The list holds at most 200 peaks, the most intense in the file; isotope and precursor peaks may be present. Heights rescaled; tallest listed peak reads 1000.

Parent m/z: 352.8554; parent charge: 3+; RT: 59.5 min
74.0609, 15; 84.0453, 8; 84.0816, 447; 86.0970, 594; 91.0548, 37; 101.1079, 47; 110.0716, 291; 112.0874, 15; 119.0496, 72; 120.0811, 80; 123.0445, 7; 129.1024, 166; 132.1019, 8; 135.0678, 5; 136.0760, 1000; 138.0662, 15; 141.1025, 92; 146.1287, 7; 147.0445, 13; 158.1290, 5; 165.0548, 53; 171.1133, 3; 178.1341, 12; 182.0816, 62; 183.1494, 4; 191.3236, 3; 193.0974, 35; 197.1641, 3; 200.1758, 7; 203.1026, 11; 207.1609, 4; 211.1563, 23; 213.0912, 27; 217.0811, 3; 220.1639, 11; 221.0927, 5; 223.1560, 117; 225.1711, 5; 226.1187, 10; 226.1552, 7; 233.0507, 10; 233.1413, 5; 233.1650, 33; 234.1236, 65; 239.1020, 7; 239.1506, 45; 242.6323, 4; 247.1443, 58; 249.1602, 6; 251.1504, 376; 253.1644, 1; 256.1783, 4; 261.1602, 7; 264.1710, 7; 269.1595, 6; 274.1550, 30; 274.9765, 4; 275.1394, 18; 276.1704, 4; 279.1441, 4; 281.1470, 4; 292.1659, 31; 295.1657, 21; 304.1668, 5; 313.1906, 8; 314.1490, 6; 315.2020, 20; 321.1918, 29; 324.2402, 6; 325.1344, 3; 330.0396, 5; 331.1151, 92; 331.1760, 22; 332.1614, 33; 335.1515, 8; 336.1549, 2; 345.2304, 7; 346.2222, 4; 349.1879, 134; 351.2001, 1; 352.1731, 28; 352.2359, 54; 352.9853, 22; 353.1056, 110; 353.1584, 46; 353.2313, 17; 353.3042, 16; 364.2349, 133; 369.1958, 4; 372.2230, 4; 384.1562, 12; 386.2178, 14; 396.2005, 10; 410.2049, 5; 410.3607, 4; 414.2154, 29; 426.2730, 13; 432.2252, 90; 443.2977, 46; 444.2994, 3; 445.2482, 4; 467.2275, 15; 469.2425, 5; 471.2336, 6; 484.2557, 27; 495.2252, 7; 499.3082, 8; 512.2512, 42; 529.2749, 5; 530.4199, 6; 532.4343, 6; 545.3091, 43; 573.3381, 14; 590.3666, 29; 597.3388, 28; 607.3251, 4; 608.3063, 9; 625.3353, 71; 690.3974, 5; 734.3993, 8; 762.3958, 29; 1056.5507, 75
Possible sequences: {"KYGYIHLY": "60%", "KYGYLHLY": "40%"}
Leucine and isoleucine cannot be told apart here.
Explained peaks under the best match: y1 = 182.08, y2 = 295.17, y3 = 432.23, y4 = 545.31, b2 = 292.17, b3 = 349.19, b4 = 512.25, b5 = 625.34, b6 = 762.40, y3-H2O = 414.22, b2-H2O = 274.16, b2-NH3 = 275.14, b3-H2O = 331.18, b3-NH3 = 332.16, b4-NH3 = 495.23, b5-H2O = 607.33, b5-NH3 = 608.31, b5-H2O²⁺ = 304.17, a1 = 101.11, a2 = 264.17, a3 = 321.19, a4 = 484.26, a5 = 597.34, a6 = 734.40, parent = 1056.55, internal YG-CO = 193.10, internal YG = 221.09, internal IH-CO = 223.16, internal IH = 251.15, internal IHL = 364.23, internal YGY = 384.16, internal GYIH = 471.23, immonium K-NH3 = 84.08, immonium L/I = 86.10, immonium H = 110.07, immonium Y = 136.08

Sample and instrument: The sample under study is from Homo sapiens. Sample conditions: extract: MHC class I immunoprecipitated peptides. These peptides were analyzed without prior protease digestion. Acquisition instrument: orbitrap.